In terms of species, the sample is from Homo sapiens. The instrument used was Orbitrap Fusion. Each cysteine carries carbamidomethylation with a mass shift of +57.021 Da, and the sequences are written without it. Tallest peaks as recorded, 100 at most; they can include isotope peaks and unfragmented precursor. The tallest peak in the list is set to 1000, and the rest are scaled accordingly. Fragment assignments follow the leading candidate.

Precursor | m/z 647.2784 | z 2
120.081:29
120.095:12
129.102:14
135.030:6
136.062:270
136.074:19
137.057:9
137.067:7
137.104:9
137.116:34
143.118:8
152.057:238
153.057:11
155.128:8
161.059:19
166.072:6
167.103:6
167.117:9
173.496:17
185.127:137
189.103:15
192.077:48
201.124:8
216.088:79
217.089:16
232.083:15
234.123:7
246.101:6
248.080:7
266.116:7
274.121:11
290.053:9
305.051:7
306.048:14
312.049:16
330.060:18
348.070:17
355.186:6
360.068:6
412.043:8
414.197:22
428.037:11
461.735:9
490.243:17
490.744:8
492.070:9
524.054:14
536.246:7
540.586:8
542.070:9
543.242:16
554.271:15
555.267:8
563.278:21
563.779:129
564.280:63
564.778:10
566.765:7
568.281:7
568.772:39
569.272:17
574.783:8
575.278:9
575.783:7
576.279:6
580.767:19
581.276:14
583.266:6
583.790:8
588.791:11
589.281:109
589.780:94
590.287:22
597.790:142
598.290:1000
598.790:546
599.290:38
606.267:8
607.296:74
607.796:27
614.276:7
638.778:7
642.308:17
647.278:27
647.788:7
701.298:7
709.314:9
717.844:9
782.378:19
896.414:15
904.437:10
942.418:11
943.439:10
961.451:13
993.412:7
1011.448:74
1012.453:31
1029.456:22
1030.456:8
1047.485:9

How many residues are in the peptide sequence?
A total of 10 residues.

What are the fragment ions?
mz,ion
120.081,F immonium
167.117,y1-H2O
185.127,y1
274.121,b3-H3PO4
414.197,y3
461.735,y7^2+
490.243,y8^2+
490.744,y8^2+ isotope
543.242,y4
554.271,b5-H3PO4
555.267,y9-NH3^2+
563.779,y9^2+
564.280,y9^2+ isotope
564.778,y9^2+ 2nd isotope
598.290,p-H3PO4^2+
598.790,p-H3PO4^2+ isotope
599.290,p-H3PO4^2+ 2nd isotope
642.308,y5
647.278,p^2+
647.788,p^2+ isotope
782.378,b7-H3PO4
1011.448,b9-H3PO4
1012.453,b9-H3PO4 isotope

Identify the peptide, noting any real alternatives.
S[Phospho]FGNR[Label:13C(6)15N(4)]VENDR[Label:13C(6)15N(4)]
How sure: 0.99

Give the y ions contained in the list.
y1, y3, y4, y5, y7, y8 and y9.

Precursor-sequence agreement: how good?
Calculated m/z: 647.2780; error: +0.7 ppm.

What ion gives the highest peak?
What appears at m/z 598.290 is p-H3PO4^2+, namely the whole peptide after loss of phosphoric acid.